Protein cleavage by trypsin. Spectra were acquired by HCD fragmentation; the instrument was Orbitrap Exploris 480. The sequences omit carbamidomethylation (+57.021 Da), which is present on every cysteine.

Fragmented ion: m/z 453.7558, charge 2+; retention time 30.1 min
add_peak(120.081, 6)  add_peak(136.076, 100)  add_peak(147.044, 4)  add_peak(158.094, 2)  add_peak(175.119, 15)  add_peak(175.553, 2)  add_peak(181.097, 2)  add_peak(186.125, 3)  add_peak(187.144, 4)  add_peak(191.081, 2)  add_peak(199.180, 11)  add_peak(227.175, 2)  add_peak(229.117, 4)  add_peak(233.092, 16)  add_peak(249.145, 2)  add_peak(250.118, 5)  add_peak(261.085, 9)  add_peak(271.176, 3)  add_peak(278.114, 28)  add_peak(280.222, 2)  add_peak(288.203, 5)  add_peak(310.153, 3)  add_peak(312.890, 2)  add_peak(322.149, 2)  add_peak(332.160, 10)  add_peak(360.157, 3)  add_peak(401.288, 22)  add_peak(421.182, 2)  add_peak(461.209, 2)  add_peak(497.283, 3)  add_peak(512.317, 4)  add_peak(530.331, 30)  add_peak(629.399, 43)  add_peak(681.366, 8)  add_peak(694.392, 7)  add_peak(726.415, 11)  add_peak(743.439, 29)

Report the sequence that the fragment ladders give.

The 2+ precursor at m/z 453.7558 corresponds to a neutral mass of 905.497 Da.

From the C-terminus, the y series, with water plus one proton (19.018) as its origin:
y1 175.119: +156.101 = R
y2 288.203: +113.084 = L/I
y3 401.288: +113.085 = L/I
y4 530.331: +129.043 = E
y5 629.399: +99.068 = V
y6 743.439: +114.040 = N
Step from the last y ion to MH+: 163.07 = Y

Match: YNVELIR, calculated mass 905.497 Da. The ladders do not distinguish L from I.

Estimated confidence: very strong
Annotated peaks: 136.08 (immonium Y) | 158.09 (y1-NH3) | 175.12 (y1) | 199.18 (int. LI-CO) | 227.18 (int. LI) | 229.12 (int. VE) | 250.12 (a2) | 261.09 (b2-NH3) | 271.18 (y2-NH3) | 278.11 (b2) | 288.20 (y2) | 360.16 (b3-NH3) | 401.29 (y3) | 512.32 (y4-H2O) | 530.33 (y4) | 629.40 (y5) | 726.42 (y6-NH3) | 743.44 (y6)